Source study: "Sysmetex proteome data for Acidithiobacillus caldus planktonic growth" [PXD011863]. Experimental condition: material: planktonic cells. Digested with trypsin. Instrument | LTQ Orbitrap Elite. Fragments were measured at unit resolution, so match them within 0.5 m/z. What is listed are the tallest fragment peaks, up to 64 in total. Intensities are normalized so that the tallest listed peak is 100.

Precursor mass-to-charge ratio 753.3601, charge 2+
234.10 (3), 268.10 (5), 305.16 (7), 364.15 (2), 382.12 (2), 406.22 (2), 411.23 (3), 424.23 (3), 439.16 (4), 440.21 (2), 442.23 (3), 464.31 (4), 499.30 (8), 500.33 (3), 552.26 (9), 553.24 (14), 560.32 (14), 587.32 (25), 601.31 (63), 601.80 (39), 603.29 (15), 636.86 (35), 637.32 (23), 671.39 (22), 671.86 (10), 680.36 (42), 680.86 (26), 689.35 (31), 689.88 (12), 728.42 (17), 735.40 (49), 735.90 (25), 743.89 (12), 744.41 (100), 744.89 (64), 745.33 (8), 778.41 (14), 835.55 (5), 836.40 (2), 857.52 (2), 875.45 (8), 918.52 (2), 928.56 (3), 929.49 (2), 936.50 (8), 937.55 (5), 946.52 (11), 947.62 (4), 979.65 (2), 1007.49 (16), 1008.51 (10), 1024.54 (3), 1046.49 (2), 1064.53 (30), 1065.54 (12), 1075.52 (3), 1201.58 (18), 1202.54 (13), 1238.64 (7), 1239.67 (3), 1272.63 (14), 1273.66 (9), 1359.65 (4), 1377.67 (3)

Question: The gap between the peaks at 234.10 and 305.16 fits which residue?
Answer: The interval measures 71.06 and matches alanine (A), residue mass 71.04.

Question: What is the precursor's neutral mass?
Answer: A neutral mass of 1504.706 Da follows from (m/z − 1.00728) × 2.

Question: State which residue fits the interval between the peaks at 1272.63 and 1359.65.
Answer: The gap is 87.02, which matches serine (S), residue mass 87.03.

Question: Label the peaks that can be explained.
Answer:
- 234.10: y2
- 268.10: b2
- 305.16: y3
- 424.23: y4-H2O
- 442.23: y4
- 499.30: y5
- 500.33: y5+i
- 552.26: y6-H2O
- 553.24: y6-NH3
- 560.32: b4
- 601.31: b11(2+)
- 603.29: a5
- 636.86: b12(2+)
- 671.39: y7
- 680.36: b13(2+)
- 728.42: y8
- 744.41: prec-H2O(2+)
- 778.41: b6
- 835.55: b7
- 836.40: b7+i
- 857.52: y9-H2O
- 875.45: y9
- 918.52: b8-H2O
- 928.56: y10-H2O
- 936.50: b8
- 937.55: b8+i
- 946.52: y10
- 947.62: y10+i
- 1007.49: b9
- 1008.51: b9+i
- 1046.49: b10-H2O
- 1064.53: b10
- 1065.54: b10+i
- 1075.52: y11
- 1201.58: b11
- 1202.54: b11+i
- 1238.64: y12
- 1239.67: y12+i
- 1272.63: b12
- 1273.66: b12+i
- 1359.65: b13
- 1377.67: y13-NH3

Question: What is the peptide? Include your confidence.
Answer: (-17.03)-QRYEAFGTAGHASK - 99%

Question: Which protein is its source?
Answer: Fructose-1,6-bisphosphate aldolase (BAE27_14750, A0A1E7YIX5), residues 318 to 331.